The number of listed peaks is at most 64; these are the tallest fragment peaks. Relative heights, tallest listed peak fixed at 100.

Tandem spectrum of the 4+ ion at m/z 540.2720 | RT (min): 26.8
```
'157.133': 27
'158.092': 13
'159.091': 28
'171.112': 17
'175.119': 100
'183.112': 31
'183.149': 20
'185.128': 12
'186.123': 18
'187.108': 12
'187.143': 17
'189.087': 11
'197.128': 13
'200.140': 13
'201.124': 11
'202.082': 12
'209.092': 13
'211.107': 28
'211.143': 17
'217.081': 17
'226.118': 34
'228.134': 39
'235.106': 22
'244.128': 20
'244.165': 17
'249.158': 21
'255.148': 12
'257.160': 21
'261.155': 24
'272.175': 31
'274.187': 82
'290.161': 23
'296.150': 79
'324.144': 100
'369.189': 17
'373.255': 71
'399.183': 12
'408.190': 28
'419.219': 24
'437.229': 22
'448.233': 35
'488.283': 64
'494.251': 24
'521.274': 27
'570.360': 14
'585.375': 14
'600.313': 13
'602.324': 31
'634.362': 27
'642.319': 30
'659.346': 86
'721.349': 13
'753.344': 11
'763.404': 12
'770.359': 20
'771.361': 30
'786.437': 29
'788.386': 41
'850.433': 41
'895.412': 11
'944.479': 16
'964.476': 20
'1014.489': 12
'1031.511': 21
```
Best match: HWIGKDFDKSGVEGNDVVR
Match probability: 99%
Alternative assignments: none in contention
Modified residues: none
Elemental formula: C95H144N28O30
Cleavages seen: 13 of 18
Protein: AMP deaminase (AMD1, P15274)
Measured neutral mass: 2157.059 Da
Order not fixed by the main ion series: H1-W2, K5-D6, F7-K9, G11-V12
What each peak is:
```
'157.133': 27 none
'158.092': 13 y1-NH3
'159.091': 28 Imm-W
'171.112': 17 internal IG
'175.119': 100 y1
'183.112': 31 none
'183.149': 20 none
'185.128': 12 none
'186.123': 18 internal GK
'187.108': 12 none
'187.143': 17 none
'189.087': 11 none
'197.128': 13 none
'200.140': 13 none
'201.124': 11 none
'202.082': 12 none
'209.092': 13 none
'211.107': 28 none
'211.143': 17 none
'217.081': 17 none
'226.118': 34 none
'228.134': 39 none
'235.106': 22 none
'244.128': 20 internal KD
'244.165': 17 none
'249.158': 21 none
'255.148': 12 none
'257.160': 21 y2-NH3
'261.155': 24 none
'272.175': 31 none
'274.187': 82 y2
'290.161': 23 none
'296.150': 79 a2
'324.144': 100 b2
'369.189': 17 b6++
'373.255': 71 y3
'399.183': 12 none
'408.190': 28 none
'419.219': 24 b3-H2O
'437.229': 22 b3
'448.233': 35 none
'488.283': 64 y4
'494.251': 24 b4
'521.274': 27 none
'570.360': 14 none
'585.375': 14 none
'600.313': 13 none
'602.324': 31 y5
'634.362': 27 none
'642.319': 30 y6-NH3
'659.346': 86 y6
'721.349': 13 none
'753.344': 11 none
'763.404': 12 none
'770.359': 20 b14-NH3++
'771.361': 30 y7-NH3
'786.437': 29 none
'788.386': 41 y7
'850.433': 41 none
'895.412': 11 none
'944.479': 16 y9
'964.476': 20 none
'1014.489': 12 y10-NH3
'1031.511': 21 y10
```

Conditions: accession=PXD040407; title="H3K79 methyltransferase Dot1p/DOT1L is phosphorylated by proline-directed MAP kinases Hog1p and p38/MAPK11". The analysed material came from Saccharomyces cerevisiae. The sample: material: purified Dot1p protein (gel band). Peptides were produced with trypsin as the protease. Spectrometer: Q Exactive HF.